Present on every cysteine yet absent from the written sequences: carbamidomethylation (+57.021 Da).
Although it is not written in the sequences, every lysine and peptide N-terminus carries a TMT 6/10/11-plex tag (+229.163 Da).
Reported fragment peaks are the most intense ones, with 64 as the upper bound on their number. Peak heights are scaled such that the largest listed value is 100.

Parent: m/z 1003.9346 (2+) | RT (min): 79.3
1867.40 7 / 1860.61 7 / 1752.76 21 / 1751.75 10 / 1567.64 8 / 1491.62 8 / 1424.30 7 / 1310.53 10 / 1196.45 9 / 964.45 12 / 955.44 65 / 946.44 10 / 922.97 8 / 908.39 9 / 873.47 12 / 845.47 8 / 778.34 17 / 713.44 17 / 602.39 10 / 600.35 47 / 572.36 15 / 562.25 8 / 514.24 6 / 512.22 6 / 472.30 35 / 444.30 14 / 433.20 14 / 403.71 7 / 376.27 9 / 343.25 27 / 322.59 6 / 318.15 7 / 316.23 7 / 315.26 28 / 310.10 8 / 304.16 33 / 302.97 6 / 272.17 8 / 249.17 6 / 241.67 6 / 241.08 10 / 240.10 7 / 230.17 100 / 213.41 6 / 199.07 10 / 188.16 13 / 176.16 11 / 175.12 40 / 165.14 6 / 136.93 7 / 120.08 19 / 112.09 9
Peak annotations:
* 112.09 = imm R-NH3
* 120.08 = imm F
* 175.12 = y_1
* 230.17 = cleaved tag
* 304.16 = y_2
* 315.26 = a_1
* 343.25 = b_1
* 433.20 = y_3
* 444.30 = a_2
* 472.30 = b_2
* 562.25 = y_4
* 572.36 = a_3
* 600.35 = b_3
* 713.44 = b_4
* 778.34 = y_6-H3PO4
* 845.47 = a_5
* 873.47 = b_5
* 1196.45 = y_9-H3PO4
Possible sequences: {"LEQLCEEFS(ph)EEER": "very high, 99%"}
Precursor mass error: +0.2 ppm; Matched intensity: 57%; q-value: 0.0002; Protein: Gametogenetin-binding protein 2 (GGNBP2, Q9H3C7); Residues: 352-364

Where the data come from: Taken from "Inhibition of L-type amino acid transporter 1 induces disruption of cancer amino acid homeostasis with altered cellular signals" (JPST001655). Sample from Homo sapiens. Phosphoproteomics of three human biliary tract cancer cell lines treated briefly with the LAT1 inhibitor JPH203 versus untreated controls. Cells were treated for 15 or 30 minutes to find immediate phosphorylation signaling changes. The proteins had been digested by trypsin. Instrument = Q Exactive.